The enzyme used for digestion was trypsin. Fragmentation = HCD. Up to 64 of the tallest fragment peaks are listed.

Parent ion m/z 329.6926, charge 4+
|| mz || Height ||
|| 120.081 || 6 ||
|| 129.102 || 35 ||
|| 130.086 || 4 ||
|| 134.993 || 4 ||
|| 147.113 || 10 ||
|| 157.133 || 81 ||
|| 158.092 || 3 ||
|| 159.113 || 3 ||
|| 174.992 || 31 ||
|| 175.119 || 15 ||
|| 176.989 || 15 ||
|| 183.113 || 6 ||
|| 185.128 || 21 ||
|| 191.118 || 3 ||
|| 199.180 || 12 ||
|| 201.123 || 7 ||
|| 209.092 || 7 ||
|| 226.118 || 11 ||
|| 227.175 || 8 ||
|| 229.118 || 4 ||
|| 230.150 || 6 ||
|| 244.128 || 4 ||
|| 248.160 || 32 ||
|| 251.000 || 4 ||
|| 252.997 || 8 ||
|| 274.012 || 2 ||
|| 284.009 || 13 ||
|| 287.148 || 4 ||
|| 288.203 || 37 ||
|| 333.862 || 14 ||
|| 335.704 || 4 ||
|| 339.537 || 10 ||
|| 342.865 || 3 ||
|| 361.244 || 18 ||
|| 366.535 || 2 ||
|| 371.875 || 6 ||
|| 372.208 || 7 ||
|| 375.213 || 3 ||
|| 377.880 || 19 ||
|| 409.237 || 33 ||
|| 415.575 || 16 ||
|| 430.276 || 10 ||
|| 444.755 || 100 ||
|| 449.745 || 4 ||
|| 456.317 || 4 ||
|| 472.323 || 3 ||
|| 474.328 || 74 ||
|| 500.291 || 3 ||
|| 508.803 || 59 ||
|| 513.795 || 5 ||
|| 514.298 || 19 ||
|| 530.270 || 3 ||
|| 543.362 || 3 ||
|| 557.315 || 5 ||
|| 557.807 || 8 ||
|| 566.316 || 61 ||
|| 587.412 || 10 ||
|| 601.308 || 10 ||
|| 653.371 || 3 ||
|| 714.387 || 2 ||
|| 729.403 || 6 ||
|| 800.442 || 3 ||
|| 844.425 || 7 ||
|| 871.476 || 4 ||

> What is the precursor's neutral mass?
That works out to 1314.741 Da: (m/z − 1.00728) × 4.

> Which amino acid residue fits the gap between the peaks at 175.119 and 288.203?
The separation is 113.084, consistent with leucine or isoleucine (L/I) at residue mass 113.084.

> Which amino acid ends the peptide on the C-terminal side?
Arginine, R.

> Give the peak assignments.
175.12 y1, 288.20 y2, 514.30 y4, 335.70 y5²⁺, 409.24 y6²⁺, 444.76 y7²⁺, 508.80 y8²⁺, 339.54 y8³⁺, 566.32 y9²⁺, 377.88 y9³⁺, 415.58 y10³⁺, 185.13 b2, 158.09 y1-NH3, 653.37 y5-NH3, 800.44 y6-NH3, 871.48 y7-NH3, 500.29 y8-NH3²⁺, 557.32 y9-H2O²⁺, 557.81 y9-NH3²⁺, 157.13 a2, 201.12 internal-LD-CO, 229.12 internal-LD, 244.13 internal-DK, 375.21 internal-AFR, 530.27 internal-FRPE, 120.08 imm. F

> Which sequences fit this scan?
* ALDKAFRPELR - 0.99

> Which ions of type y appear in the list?
y1, y2, y4, y5, y6, y7, y8, y9 and y10.

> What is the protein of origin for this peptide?
3 beta-hydroxysteroid dehydrogenase/Delta 5-->4-isomerase type 2 (HSD3B2, P26439), residues 33 to 43.

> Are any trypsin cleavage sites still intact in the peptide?
Yes, 1; the enzyme did not cut after K4.